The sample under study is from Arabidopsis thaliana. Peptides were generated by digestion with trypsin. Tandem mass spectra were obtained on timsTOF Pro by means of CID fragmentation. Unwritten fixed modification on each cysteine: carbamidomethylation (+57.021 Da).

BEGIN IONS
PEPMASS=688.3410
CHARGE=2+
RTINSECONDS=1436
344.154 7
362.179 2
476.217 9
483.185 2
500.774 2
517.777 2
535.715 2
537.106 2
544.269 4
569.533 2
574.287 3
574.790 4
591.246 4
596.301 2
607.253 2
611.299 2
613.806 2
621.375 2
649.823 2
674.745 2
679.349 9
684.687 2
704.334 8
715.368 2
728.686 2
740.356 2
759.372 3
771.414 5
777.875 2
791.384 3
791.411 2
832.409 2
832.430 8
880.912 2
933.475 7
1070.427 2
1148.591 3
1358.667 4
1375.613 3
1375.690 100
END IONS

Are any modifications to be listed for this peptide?
No.

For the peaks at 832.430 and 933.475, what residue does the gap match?
Gap: 101.045 | Match: threonine (T) | Residue mass: 101.048

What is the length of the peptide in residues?
The peptide has 12 residues.

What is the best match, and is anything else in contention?
EVDVTKLDGEDR
Confidence: 0.99

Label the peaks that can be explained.
y4 476.22; y5 591.25; y6 704.33; y7 832.43; y8 933.48; y10++ 574.29; b5 544.27; y6-NH3++ 344.15; p-H2O++ 679.35; p 1375.69; y10++ iso1 574.79

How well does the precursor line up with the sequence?
A theoretical m/z of 688.3386 puts the error at +3.5 ppm.